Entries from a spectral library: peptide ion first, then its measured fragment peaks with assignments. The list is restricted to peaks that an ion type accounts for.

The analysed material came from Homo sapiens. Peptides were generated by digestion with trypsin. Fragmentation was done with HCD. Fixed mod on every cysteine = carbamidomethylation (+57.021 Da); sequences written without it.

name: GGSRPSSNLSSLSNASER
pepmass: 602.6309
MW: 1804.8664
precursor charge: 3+
       mz abundance annotation
-----------------------------
  175.119       209        y1
  391.194       210        y3
  428.718       192      b9^2
  462.234       212        y4
  576.277       312        y5
  663.305       999        y6
  743.346       498        b8
  776.392       320        y7
  856.429       151        b9
  863.425       469        y8
  950.454       370        y9
 1012.484       179   b11-H2O
Confidence: 99%

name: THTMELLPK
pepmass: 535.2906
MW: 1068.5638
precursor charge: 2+
       mz abundance annotation
-----------------------------
  110.072       117    imm(H)
  129.103       183    y1-H2O
  130.087        52    y1-NH3
  147.113       181        y1
  226.155       185    y2-H2O
  239.114       531        b2
  244.166       999        y2
  340.162        82        b3
  357.250        82        y3
  470.336        57        y4
  475.225       105 internal-TMEL
  475.761        61  y8-H2O^2
  476.262        70 y8-H2O^2 isotope
  484.767        86      y8^2
  526.284       229   p-H2O^2
  600.246        62        b5
  695.319        94    b6-H2O
  713.328       189        b6
  808.402       143    b7-H2O
  826.410        81        b7
  831.471       238        y7
Confidence: 99%